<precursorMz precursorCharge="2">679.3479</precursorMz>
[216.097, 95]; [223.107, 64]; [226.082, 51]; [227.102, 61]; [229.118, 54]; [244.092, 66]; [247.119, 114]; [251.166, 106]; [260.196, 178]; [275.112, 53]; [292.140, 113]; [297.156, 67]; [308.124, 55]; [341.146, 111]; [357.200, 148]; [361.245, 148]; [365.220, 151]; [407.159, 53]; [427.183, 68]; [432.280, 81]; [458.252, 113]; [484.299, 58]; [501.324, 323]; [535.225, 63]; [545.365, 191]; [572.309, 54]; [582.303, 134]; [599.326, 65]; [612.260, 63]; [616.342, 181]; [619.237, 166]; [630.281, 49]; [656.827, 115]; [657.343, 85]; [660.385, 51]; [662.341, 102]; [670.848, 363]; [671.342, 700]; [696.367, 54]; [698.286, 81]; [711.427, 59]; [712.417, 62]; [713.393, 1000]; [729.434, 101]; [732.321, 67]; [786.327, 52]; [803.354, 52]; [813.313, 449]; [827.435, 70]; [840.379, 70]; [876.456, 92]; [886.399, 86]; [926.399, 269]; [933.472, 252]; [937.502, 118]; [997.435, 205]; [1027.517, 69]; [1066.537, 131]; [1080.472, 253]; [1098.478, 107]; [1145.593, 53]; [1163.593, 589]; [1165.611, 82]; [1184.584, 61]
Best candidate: H(cam)PENYDLATLK
Match confidence: possible
Other contenders: (cam)-HPENYDLATLK - unlikely
The doubt is over which residue is modified.
Precursor neutral mass: 1356.681 Da
Explained peaks (top candidate): 260.196 y2, 292.140 b2, 341.146 internal PEN, 361.245 y3, 407.159 b6^2+, 432.280 y4, 535.225 b4, 545.365 y5, 582.303 y10^2+, 619.237 internal PENYD, 660.385 y6, 698.286 b5, 732.321 internal PENYDL, 813.313 b6, 926.399 b7, 937.502 y8, 997.435 b8, 1066.537 y9, 1080.472 b9-H2O, 1098.478 b9, 1163.593 y10

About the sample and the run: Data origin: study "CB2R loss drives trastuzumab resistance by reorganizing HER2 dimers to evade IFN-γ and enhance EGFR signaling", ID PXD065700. Biological source: Homo sapiens. Experimental condition: strain: HEK293T; material: cells; genotype: wild type. The peptides result from digestion with trypsin. Peptides were fragmented with HCD and the spectra were recorded on Q Exactive.